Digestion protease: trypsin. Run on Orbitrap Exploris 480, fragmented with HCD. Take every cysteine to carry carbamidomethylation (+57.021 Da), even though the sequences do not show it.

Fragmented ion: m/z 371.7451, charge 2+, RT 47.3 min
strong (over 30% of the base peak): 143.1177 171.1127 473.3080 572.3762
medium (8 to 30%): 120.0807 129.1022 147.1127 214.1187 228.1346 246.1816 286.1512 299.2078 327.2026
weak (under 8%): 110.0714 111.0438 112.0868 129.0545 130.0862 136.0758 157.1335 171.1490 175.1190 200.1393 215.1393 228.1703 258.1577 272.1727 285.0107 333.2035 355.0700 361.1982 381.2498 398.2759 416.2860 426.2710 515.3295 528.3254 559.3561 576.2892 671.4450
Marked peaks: 147.1127 -> y1, 246.1816 -> y2, 416.2860 -> y4, 473.3080 -> y5, 572.3762 -> y6, 671.4450 -> y7, 171.1127 -> b2, 327.2026 -> b4, 129.1022 -> y1-18, 130.0862 -> y1-17, 228.1703 -> y2-18, 398.2759 -> y4-18, 143.1177 -> a2, 299.2078 -> a4, 214.1187 -> VGG internal, 228.1346 -> GGL internal
Putative IDs:
#1 AVVGGLVK	0.99
PTMs: none
Chemical formula: C34H63N9O9
Precursor error: +1.0 ppm
Share of listed intensity explained: 81%
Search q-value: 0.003
Observed mass: 741.476 Da
Termini: one end was not made by the enzyme